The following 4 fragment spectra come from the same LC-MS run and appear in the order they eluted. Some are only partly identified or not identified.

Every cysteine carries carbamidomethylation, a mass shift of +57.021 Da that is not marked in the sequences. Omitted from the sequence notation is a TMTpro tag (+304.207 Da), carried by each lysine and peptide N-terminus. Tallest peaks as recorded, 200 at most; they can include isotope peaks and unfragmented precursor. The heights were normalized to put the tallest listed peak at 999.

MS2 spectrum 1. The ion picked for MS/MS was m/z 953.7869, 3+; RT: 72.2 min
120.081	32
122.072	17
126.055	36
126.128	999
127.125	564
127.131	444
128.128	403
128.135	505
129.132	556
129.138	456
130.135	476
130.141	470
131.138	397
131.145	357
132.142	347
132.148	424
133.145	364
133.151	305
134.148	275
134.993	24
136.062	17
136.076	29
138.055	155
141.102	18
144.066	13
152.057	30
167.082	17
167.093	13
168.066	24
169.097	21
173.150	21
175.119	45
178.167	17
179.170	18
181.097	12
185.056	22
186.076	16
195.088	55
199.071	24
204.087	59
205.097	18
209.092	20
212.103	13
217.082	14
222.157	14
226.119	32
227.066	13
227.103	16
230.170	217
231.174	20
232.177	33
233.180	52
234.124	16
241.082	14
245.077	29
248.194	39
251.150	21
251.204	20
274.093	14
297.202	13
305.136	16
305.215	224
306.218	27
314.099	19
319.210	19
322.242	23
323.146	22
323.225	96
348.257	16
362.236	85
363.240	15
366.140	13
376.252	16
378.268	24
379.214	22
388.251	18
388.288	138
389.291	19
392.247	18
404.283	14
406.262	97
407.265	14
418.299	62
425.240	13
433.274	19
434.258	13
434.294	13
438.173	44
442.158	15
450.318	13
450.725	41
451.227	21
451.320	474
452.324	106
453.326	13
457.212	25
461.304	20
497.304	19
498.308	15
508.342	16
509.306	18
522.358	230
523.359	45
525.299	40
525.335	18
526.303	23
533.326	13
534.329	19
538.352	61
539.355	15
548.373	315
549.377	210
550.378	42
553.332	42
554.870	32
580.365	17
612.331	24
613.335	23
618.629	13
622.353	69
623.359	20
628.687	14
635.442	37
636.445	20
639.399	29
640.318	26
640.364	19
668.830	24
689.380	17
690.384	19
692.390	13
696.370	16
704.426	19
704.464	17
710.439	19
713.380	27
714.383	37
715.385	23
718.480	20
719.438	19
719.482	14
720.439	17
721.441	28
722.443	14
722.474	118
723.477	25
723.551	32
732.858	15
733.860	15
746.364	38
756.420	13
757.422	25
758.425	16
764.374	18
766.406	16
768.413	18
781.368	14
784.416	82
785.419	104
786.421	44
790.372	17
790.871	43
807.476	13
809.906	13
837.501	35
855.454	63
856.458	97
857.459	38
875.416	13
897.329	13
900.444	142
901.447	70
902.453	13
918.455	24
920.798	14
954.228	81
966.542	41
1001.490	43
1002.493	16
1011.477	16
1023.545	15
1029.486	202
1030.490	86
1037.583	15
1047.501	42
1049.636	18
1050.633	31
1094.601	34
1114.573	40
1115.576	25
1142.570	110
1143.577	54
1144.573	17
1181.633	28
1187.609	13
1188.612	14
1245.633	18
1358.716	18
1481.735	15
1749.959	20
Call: TFS[+79.9663]YDEIHGQDSGAEDSIAK as its M+1 isotope
Posterior probability: 0.99
Matched peaks:
- 451.320: y1+
- 522.358: y2+
- 635.442: y3+
- 722.474: y4+
- 837.501: y5+
- 966.542: y6+
- 1037.583: y7+
- 1094.601: y8+
- 1181.633: y9+
- 1481.735: y12+
- 809.906: y13++
- 406.262: b1+
- 553.332: b2+
- 434.294: y1-NH3+
- 704.464: y4-H2O+
- 622.353: b3-H3PO4+
- 785.419: b4-H3PO4+
- 900.444: b5-H3PO4+
- 1029.486: b6-H3PO4+
- 1142.570: b7-H3PO4+
- 640.318: b8-H3PO4++
- 668.830: b9-H3PO4++
- 732.858: b10-H3PO4++
- 790.372: b11-H3PO4++
- 378.268: a1+
- 525.335: a2+
- 920.798: precursor-H3PO4+++
- 323.146: int HGQ
- 438.173: int HGQD
- 120.081: imm. F
- 136.076: imm. Y
- 305.215: whole tag
- 126.128: reporter
- 127.125: reporter
- 127.131: reporter
- 128.128: reporter
- 128.135: reporter
- 129.132: reporter
- 129.138: reporter
- 130.135: reporter
- 130.141: reporter
- 131.138: reporter
- 131.145: reporter
- 132.142: reporter
- 132.148: reporter
- 133.145: reporter
- 133.151: reporter
- 134.148: reporter
- 306.218: whole tag 13C
- 407.265: b1+ 13C
- 452.324: y1+ 13C
- 453.326: y1+ 13C2
- 523.359: y2+ 13C
- 623.359: b3-H3PO4+ 13C
- 636.445: y3+ 13C
- 723.477: y4+ 13C
- 786.421: b4-H3PO4+ 13C
- 790.871: b11-H3PO4++ 13C
- 901.447: b5-H3PO4+ 13C
- 902.453: b5-H3PO4+ 13C2
- 1030.490: b6-H3PO4+ 13C
- 1143.577: b7-H3PO4+ 13C
- 1144.573: b7-H3PO4+ 13C2

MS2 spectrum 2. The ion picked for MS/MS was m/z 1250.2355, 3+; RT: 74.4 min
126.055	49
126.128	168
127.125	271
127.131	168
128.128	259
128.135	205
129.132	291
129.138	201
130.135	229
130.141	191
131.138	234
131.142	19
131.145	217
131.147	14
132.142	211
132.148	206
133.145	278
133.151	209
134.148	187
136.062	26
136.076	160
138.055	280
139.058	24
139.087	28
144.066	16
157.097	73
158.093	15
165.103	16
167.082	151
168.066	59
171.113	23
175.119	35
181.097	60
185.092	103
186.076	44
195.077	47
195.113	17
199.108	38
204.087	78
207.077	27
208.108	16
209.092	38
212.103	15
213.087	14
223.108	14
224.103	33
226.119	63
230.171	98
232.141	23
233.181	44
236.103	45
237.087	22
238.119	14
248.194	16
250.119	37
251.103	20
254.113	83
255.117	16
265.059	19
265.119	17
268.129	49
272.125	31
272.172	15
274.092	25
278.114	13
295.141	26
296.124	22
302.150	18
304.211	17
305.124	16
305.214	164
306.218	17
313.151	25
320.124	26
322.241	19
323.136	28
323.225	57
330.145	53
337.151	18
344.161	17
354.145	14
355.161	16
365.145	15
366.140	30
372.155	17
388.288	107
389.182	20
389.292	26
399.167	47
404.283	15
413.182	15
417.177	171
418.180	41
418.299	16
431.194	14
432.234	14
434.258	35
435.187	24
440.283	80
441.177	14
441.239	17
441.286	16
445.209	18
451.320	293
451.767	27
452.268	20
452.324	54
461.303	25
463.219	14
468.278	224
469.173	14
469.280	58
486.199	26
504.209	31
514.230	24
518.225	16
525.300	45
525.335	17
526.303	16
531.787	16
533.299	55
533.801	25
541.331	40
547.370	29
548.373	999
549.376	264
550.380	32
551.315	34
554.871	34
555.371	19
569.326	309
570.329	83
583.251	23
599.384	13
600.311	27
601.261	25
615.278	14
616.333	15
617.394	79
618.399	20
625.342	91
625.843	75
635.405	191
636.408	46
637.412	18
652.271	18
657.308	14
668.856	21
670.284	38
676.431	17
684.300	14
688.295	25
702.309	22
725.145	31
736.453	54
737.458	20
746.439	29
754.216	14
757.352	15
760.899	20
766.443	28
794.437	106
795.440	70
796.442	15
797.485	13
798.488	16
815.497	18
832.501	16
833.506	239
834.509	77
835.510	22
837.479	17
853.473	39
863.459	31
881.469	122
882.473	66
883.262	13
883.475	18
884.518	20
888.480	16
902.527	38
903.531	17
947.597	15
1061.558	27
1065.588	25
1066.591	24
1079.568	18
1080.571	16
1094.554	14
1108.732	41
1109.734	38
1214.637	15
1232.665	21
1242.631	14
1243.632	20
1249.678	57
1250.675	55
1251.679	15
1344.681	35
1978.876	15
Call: YTPQSPTYT[+79.9663]PSSPSYSPSSPSYS[+79.9663]PTSPK as its M+2 isotope
Posterior probability: 0.80
Other contenders: YTPQSPTYTPS[+79.9663]SPSYSPSSPSYS[+79.9663]PTSPK as its M+2 isotope (prob. 0.10)
Matched peaks for the leading candidate:
- 451.320: y1+
- 548.373: y2+
- 635.405: y3+
- 736.453: y4+
- 833.506: y5+
- 468.278: b1+
- 569.326: b2+
- 794.437: b4+
- 881.469: b5+
- 1079.568: b7+
- 1242.631: b8+
- 617.394: y3-H2O+
- 815.497: y5-H2O+
- 902.527: y6-H3PO4+
- 451.767: y6-H3PO4++
- 1065.588: y7-H3PO4+
- 533.299: y7-H3PO4++
- 625.342: y9-H3PO4++
- 668.856: y10-H3PO4++
- 760.899: y12-H3PO4++
- 551.315: b2-H2O+
- 863.459: b5-H2O+
- 1061.558: b7-H2O+
- 440.283: a1+
- 541.331: a2+
- 766.443: a4+
- 853.473: a5+
- 1214.637: a8+
- 157.097: int SP-CO
- 167.082: int SP-H2O
- 171.113: int TP-CO
- 181.097: int TP-H2O
- 185.092: int SP
- 199.108: int TP
- 223.108: int SY-CO
- 226.119: int PQ
- 251.103: int SY
- 254.113: int PSS-H2O
- 265.059: int S[+79.9663]P
- 265.119: int TY
- 272.125: int PSS
- 295.141: int PQS-H2O
- 313.151: int PQS
- 435.187: int SPSY
- 136.076: imm. Y
- 305.214: whole tag
- 126.128: reporter
- 127.125: reporter
- 127.131: reporter
- 128.128: reporter
- 128.135: reporter
- 129.132: reporter
- 129.138: reporter
- 130.135: reporter
- 130.141: reporter
- 131.138: reporter
- 131.142: reporter
- 131.145: reporter
- 131.147: reporter
- 132.142: reporter
- 132.148: reporter
- 133.145: reporter
- 133.151: reporter
- 134.148: reporter
- 255.117: int PSS-H2O 13C
- 306.218: whole tag 13C
- 441.286: a1+ 13C
- 452.268: y6-H3PO4++ 13C
- 452.324: y1+ 13C
- 469.280: b1+ 13C
- 533.801: y7-H3PO4++ 13C
- 549.376: y2+ 13C
- 550.380: y2+ 13C2
- 570.329: b2+ 13C
- 618.399: y3-H2O+ 13C
- 625.843: y9-H3PO4++ 13C
- 636.408: y3+ 13C
- 637.412: y3+ 13C2
- 737.458: y4+ 13C
- 795.440: b4+ 13C
- 796.442: b4+ 13C2
- 834.509: y5+ 13C
- 835.510: y5+ 13C2
- 882.473: b5+ 13C
- 883.475: b5+ 13C2
- 903.531: y6-H3PO4+ 13C
- 1066.591: y7-H3PO4+ 13C
- 1080.571: b7+ 13C
- 1243.632: b8+ 13C

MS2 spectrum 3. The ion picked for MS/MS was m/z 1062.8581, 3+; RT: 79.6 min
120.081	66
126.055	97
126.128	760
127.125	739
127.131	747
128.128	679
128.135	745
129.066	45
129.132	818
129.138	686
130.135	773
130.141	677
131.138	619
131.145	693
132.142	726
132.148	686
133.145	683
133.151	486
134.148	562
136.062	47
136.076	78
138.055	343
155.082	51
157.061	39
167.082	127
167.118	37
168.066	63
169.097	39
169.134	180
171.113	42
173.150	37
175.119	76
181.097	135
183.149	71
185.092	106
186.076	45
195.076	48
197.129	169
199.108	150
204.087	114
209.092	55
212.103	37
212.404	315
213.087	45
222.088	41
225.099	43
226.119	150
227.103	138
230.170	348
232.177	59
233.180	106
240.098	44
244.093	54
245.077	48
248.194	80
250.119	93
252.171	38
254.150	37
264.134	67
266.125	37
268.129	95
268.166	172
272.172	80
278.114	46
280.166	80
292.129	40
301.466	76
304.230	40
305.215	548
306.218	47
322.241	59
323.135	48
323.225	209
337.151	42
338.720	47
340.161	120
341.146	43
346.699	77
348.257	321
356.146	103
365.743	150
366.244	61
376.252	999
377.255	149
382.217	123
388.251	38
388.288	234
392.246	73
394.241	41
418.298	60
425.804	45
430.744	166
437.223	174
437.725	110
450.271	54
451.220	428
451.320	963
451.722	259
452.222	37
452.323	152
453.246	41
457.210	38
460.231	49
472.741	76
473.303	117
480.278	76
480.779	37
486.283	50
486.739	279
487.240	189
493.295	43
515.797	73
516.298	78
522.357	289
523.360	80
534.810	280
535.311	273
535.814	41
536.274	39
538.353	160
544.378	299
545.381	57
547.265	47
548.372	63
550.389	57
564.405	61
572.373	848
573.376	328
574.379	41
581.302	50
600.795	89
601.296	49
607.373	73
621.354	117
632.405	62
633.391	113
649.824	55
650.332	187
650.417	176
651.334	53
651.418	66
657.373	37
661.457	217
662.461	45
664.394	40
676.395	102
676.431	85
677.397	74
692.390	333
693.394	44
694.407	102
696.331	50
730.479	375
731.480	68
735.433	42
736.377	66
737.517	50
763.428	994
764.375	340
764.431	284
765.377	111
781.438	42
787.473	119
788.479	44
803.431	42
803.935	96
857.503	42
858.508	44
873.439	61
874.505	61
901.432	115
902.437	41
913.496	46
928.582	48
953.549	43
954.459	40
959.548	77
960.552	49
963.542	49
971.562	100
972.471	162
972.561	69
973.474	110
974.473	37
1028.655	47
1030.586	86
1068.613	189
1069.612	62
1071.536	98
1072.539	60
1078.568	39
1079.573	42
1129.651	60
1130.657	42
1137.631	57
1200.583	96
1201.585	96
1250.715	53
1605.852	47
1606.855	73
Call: TEDGGHAVEPLPQN[+0.9840]LQDS[+79.9663]LSSSSK as its M+1 isotope
Posterior probability: 0.30
Other contenders: TEDGGHAVEPLPQNLQDSLSSS[+79.9663]SK as its M+2 isotope (prob. 0.15); TEDGGHAVEPLPQ[+0.9840]NLQDS[+79.9663]LSSSSK as its M+1 isotope (prob. 0.10); TEDGGHAVEPLPQNLQ[+0.9840]DS[+79.9663]LSSSSK as its M+1 isotope (prob. 0.10)
Matched peaks for the leading candidate:
- 451.320: y1+
- 538.353: y2+
- 650.332: b3+
- 764.375: b5+
- 901.432: b6+
- 451.220: b6++
- 972.471: b7+
- 486.739: b7++
- 1071.536: b8+
- 536.274: b8++
- 1200.583: b9+
- 600.795: b9++
- 607.373: y3-H2O+
- 694.407: y4-H2O+
- 781.438: y5-H2O+
- 954.459: b7-H2O+
- 736.377: a5+
- 873.439: a6+
- 305.215: whole tag
- 126.128: reporter
- 127.125: reporter
- 127.131: reporter
- 128.128: reporter
- 128.135: reporter
- 129.132: reporter
- 129.138: reporter
- 130.135: reporter
- 130.141: reporter
- 131.138: reporter
- 131.145: reporter
- 132.142: reporter
- 132.148: reporter
- 133.145: reporter
- 133.151: reporter
- 134.148: reporter
- 306.218: whole tag 13C
- 451.722: b6++ 13C
- 452.222: b6++ 13C2
- 452.323: y1+ 13C
- 487.240: b7++ 13C
- 601.296: b9++ 13C
- 651.334: b3+ 13C
- 765.377: b5+ 13C
- 902.437: b6+ 13C
- 973.474: b7+ 13C
- 974.473: b7+ 13C2
- 1072.539: b8+ 13C
- 1201.585: b9+ 13C

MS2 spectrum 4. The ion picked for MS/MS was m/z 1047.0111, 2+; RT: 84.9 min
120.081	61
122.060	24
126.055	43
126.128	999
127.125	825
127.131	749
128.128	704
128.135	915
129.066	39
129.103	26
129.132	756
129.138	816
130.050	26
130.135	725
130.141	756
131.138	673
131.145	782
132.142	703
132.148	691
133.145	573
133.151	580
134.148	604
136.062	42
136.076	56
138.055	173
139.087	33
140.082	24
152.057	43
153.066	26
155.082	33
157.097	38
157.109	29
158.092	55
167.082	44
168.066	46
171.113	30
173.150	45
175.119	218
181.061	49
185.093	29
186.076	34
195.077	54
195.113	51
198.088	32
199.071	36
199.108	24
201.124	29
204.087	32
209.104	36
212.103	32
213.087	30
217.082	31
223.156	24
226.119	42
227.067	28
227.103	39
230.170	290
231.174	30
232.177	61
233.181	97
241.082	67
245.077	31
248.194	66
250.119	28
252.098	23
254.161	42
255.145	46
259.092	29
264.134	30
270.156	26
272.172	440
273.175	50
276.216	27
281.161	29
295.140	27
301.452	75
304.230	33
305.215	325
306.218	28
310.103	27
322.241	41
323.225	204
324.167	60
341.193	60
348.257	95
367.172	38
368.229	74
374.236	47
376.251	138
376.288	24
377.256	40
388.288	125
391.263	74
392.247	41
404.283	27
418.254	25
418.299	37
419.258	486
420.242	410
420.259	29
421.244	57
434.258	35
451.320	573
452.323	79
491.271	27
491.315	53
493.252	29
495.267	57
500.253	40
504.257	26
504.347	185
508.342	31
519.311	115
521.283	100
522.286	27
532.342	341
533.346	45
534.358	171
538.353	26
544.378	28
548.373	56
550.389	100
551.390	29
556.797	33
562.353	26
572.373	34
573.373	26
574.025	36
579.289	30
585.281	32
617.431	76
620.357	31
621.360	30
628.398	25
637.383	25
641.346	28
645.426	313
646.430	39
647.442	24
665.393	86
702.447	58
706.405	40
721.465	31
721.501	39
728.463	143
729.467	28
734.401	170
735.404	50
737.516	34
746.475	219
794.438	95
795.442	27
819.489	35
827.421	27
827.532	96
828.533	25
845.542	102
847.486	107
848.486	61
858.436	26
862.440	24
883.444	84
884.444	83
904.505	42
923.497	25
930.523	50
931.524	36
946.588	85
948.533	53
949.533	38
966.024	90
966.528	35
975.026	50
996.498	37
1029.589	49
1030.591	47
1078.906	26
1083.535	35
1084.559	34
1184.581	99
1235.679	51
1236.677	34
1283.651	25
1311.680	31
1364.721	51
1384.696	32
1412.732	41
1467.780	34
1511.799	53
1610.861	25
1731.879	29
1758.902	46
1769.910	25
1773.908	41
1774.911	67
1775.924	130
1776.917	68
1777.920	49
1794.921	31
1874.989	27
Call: DVTNLTVGGFTPM[+15.9949]S[+79.9663]PR as its M+1 isotope
Posterior probability: 0.90
Matched peaks:
- 175.119: y1+
- 272.172: y2+
- 420.242: b1+
- 519.311: b2+
- 620.357: b3+
- 734.401: b4+
- 847.486: b5+
- 948.533: b6+
- 157.109: y1-H2O+
- 158.092: y1-NH3+
- 254.161: y2-H2O+
- 255.145: y2-NH3+
- 341.193: y3-H3PO4+
- 585.281: y5-H3PO4+
- 930.523: b6-H2O+
- 1029.589: b7-H2O+
- 392.247: a1+
- 491.315: a2+
- 706.405: a4+
- 819.489: a5+
- 120.081: imm. F
- 305.215: whole tag
- 126.128: reporter
- 127.125: reporter
- 127.131: reporter
- 128.128: reporter
- 128.135: reporter
- 129.132: reporter
- 129.138: reporter
- 130.135: reporter
- 130.141: reporter
- 131.138: reporter
- 131.145: reporter
- 132.142: reporter
- 132.148: reporter
- 133.145: reporter
- 133.151: reporter
- 134.148: reporter
- 273.175: y2+ 13C
- 306.218: whole tag 13C
- 421.244: b1+ 13C
- 621.360: b3+ 13C
- 735.404: b4+ 13C
- 848.486: b5+ 13C
- 931.524: b6-H2O+ 13C
- 949.533: b6+ 13C
- 1030.591: b7-H2O+ 13C

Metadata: This sample is of Mus musculus origin. The study looks for mechanisms of therapeutic escape in CRLF2-rearranged Ph-like acute lymphoblastic leukemia patient-derived xenografts treated in vivo with the JAK inhibitor ruxolitinib. Leukemia cells harvested at five treatment timepoints from two xenograft models were combined in one TMT16 phosphoproteomics pool. The pool was fractionated, and each run is one fraction. Cleaved with trypsin. Instrument = Q Exactive HF; fragmentation = HCD.